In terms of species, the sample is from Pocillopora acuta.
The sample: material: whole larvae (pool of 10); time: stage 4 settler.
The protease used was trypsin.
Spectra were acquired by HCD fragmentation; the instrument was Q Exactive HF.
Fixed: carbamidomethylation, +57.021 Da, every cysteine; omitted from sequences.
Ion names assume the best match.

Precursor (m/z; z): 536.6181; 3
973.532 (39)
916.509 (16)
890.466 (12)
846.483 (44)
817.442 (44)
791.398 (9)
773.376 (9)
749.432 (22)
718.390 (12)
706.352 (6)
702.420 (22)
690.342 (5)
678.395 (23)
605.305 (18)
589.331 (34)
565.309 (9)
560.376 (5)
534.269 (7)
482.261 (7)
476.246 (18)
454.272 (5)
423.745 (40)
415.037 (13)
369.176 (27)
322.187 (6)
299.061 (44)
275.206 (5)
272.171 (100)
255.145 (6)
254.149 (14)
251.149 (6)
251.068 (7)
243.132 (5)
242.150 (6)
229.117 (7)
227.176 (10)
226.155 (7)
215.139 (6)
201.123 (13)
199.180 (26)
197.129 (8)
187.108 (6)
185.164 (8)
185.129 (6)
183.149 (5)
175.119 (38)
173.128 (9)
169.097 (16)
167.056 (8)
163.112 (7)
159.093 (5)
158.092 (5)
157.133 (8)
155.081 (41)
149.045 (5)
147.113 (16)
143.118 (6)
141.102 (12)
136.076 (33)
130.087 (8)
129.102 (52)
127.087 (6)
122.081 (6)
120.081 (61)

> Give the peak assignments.
175.119: y1 +R
272.171: y2 +P
534.269: y4 +FD
605.305: y5 +A
718.390: y6 +I
690.342: b6
791.398: b7 +T
890.466: b8 +V
158.092: y1-NH3
255.145: y2-NH3
141.102: b3-H2O++
773.376: b7-H2O
143.118: a2
120.081: immonium F

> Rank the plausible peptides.
GLKDEFTVIAFDPR (firm, 99%)